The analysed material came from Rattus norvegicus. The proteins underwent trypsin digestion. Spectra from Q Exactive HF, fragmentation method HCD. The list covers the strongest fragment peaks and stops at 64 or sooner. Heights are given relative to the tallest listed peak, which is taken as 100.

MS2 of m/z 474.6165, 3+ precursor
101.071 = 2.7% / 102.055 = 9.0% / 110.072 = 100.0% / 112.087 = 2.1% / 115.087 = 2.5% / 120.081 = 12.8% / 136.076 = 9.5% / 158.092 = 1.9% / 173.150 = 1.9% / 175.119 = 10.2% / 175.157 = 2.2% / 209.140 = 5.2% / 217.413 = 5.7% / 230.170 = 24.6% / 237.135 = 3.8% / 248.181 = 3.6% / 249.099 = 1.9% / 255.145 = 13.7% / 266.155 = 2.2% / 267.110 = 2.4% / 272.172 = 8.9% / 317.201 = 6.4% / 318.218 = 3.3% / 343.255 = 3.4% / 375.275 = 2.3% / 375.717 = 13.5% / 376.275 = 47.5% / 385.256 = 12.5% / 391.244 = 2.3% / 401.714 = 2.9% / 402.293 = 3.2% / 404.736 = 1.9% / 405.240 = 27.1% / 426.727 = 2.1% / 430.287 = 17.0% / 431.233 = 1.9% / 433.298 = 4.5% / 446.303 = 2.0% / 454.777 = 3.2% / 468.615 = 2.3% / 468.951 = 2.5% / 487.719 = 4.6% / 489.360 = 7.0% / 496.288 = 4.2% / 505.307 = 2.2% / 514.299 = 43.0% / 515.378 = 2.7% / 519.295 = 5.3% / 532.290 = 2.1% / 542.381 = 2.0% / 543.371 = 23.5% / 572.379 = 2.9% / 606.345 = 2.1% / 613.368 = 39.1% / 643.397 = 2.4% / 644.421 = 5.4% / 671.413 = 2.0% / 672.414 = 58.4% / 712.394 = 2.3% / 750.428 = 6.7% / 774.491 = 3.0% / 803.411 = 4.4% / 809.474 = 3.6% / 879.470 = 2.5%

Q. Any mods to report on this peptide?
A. Yes, as follows: a TMT 6/10/11-plex tag on the N-terminus.

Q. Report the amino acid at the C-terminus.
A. Arginine, symbol R.

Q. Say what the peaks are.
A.
- 175.119: y1
- 272.172: y2
- 385.256: y3
- 514.299: y4
- 613.368: y5
- 750.428: y6
- 375.717: y6²⁺
- 879.470: y7
- 317.201: b1
- 430.287: b2
- 543.371: b3
- 672.414: b4
- 809.474: b5
- 405.240: b5²⁺
- 454.777: b6²⁺
- 519.295: b7²⁺
- 158.092: y1-NH3
- 255.145: y2-NH3
- 496.288: y4-H2O
- 431.233: y7-H2O²⁺
- 402.293: a2
- 515.378: a3
- 644.421: a4
- 468.615: prec-H2O³⁺
- 209.140: int HV-CO
- 237.135: int HV
- 249.099: int EH-H2O
- 267.110: int EH
- 102.055: immonium E
- 110.072: immonium H
- 112.087: immonium R-NH3
- 230.170: tag ion
- 468.951: prec-H2O³⁺ M+1

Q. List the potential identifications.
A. [+229.1629]-SLLEHVELPR
Estimated confidence: 0.99

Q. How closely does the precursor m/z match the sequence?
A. Calc. m/z 474.6153, error +2.5 ppm.

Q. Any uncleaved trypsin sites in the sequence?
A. None present.